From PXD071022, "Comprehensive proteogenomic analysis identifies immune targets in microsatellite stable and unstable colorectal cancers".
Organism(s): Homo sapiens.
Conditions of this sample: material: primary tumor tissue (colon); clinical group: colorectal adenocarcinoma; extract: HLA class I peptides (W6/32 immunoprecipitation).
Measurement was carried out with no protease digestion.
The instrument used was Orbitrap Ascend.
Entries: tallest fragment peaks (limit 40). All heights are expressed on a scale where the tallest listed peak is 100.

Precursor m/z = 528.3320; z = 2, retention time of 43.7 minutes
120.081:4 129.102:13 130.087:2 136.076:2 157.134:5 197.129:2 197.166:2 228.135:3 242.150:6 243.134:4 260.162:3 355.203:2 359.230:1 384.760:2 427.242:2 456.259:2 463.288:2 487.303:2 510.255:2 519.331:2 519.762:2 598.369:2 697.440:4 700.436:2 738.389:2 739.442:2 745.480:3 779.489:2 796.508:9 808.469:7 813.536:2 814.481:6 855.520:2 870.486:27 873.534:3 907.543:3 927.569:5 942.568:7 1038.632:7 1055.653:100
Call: KINNKVVQL (almost certain, 99%)
PTMs: none
Calculated monoisotopic mass: 1054.6499 Da
Precursor error: -0.4 ppm
Matched intensity: 18%
Bonds covered: 6 of 8
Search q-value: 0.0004
Source protein: Structural maintenance of chromosomes protein 1A (SMC1A, Q14683)
Taxon: Homo sapiens
Measured neutral mass: 1054.649 Da
Residues the ladder does not order: N4-K5, Q8-L9
Labelled peaks:
796.508	b7
242.150	y2-H2O
814.481	y7
927.569	y8
243.134	y2-NH3
697.440	b6
260.162	y2
907.543	b8-NH3
519.331	prec-H2O 2+
598.369	b5
700.436	y6
359.230	y3